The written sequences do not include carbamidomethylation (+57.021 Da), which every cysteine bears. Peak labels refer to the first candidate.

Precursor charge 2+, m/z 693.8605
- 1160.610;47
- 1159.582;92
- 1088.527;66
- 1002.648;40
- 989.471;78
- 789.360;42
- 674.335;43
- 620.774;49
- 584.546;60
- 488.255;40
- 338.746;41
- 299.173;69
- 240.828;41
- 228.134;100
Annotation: y_4 (488.255), y_5 +W (674.335), y_6 +D (789.360), y_7 +K(lac) (989.471), y_8 +V (1088.527), y_9 +A (1159.582), b_2 +VQ (228.134), b_3 +A (299.173)
Possible sequences: {"VQAVK(lac)DWANQR": "highly likely"}
PTMs: lactylation on K5
Elemental formula: C60H95N19O19
Share of listed intensity explained: 66%
Observed mass: 1385.706 Da
Stretches of unproven order: V1-Q2, A8-R11

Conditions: The sample was prepared from Homo sapiens. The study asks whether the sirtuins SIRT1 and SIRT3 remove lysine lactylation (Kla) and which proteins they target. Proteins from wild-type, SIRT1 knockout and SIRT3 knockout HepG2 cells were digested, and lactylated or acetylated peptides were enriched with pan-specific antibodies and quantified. The sample: strain: HepG2; material: cells; health: hepatoblastoma; genotype: wild type; extract: lysine lactylation peptide enrichment (pan anti-Kla). Enzyme: trypsin. MS instrument: Q Exactive HF | fragmentation: HCD.